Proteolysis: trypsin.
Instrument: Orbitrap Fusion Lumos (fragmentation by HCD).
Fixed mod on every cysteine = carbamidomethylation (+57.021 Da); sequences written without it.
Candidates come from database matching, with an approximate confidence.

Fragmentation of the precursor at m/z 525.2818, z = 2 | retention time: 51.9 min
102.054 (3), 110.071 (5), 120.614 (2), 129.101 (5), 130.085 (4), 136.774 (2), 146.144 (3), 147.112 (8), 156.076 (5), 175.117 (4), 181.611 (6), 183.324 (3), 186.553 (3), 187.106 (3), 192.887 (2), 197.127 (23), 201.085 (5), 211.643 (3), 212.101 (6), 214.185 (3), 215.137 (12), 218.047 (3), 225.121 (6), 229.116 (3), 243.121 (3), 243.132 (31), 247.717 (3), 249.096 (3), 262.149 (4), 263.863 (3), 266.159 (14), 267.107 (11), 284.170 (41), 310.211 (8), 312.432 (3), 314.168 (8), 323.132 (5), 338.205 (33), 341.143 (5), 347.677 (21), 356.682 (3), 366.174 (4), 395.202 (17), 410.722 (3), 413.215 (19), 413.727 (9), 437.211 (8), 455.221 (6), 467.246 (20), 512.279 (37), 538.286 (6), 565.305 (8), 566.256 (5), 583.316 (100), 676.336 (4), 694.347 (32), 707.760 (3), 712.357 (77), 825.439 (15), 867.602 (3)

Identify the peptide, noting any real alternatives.
(-17.03)-QLLEAVEHK
Conf.: 0.99

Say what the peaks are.
- 102.054: Imm-E
- 110.071: Imm-H
- 129.101: y1-H2O
- 130.085: y1-NH3
- 147.112: y1
- 197.127: a2
- 201.085: int. EA
- 215.137: int. LE-CO
- 225.121: b2
- 229.116: int. VE
- 243.132: int. LE
- 249.096: int. EH-H2O
- 266.159: y2-H2O
- 267.107: int. EH
- 284.170: y2
- 310.211: a3
- 314.168: int. LEA
- 338.205: b3
- 347.677: y6-H2O 2+
- 356.682: y6 2+
- 366.174: int. VEH
- 395.202: y3-H2O
- 413.215: y3
- 437.211: int. AVEH
- 467.246: b4
- 512.279: y4
- 538.286: b5
- 565.305: y5-H2O
- 583.316: y5
- 694.347: y6-H2O
- 712.357: y6
- 825.439: y7

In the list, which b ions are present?
b2, b3, b4 and b5.

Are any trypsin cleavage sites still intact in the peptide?
There are none.

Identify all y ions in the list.
y1, y2, y3, y4, y5, y6 and y7.